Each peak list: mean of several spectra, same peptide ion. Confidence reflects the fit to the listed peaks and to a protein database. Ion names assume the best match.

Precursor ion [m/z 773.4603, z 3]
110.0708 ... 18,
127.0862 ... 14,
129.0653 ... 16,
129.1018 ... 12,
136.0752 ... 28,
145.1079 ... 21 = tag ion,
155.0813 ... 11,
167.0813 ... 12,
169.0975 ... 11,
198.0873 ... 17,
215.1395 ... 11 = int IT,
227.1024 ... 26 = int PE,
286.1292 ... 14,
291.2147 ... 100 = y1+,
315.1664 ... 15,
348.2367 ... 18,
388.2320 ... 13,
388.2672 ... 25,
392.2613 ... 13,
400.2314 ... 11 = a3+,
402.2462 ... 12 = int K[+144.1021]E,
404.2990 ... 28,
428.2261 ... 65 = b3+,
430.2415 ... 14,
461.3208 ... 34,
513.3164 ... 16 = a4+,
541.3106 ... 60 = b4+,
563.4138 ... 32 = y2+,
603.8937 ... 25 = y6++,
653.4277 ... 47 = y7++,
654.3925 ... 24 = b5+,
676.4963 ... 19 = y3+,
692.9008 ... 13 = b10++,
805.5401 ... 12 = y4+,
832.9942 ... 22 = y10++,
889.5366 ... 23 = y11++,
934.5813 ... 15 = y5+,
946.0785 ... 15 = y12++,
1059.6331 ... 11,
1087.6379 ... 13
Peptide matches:
1. [+144.1021]-GPEIITEEVK[+144.1021]EEIK[+144.1021]K[+144.1021] - almost certain, 99%
Modifications: an iTRAQ 4-plex tag on the N-terminus, an iTRAQ 4-plex tag on K10, an iTRAQ 4-plex tag on K14 and an iTRAQ 4-plex tag on K15
Matched intensity: 63%
Bond coverage: 10 of 14
Stretches of unproven order: G1-E3, T6-E8

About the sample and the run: Species sampled: Plasmodium falciparum. The fragmentation method was HCD.